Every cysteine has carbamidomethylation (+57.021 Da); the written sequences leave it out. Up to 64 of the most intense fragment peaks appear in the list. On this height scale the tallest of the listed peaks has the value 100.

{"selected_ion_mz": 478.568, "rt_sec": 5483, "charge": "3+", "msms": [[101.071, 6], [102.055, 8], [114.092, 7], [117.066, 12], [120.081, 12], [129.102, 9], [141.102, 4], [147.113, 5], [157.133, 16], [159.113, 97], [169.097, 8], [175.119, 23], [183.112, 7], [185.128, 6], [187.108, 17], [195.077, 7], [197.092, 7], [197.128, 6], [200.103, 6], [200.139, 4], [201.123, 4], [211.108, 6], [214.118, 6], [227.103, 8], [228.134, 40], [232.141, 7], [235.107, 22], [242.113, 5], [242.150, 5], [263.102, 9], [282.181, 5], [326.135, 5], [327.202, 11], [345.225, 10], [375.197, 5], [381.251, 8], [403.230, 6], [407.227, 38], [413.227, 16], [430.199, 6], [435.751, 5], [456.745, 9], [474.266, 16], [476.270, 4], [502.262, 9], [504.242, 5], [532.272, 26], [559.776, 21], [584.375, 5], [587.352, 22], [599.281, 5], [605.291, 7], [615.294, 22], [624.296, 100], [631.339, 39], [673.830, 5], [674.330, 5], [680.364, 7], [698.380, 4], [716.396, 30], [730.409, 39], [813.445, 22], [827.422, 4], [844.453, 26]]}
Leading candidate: SVEDRLETEAER, probability 0.99
Modified residues: none | Calculated monoisotopic mass: 1432.6794 Da | Matched intensity: 36% | Observed mass: 1432.682 Da | Order not fixed by the main ion series: R5-E7, A10-E11
Peak assignments:
175.12  y1
375.20  y3
504.24  y4
605.29  y5
502.26  y8++
559.78  y9++
624.30  y10++
673.83  y11++
187.11  b2
615.29  y10-H2O++
169.10  b2-H2O
159.11  a2
102.06  immonium E
674.33  y11++ M+1
Likely co-fragmented peptide: INVVEVER/2 at m/z 479.27, with b2 228.13, b3 327.20, y3 403.23, y4 532.27, y5 631.34, y6 730.41, y7 844.45

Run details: Proteolysis: trypsin. Instrument used: Q Exactive. Fragmentation used: HCD.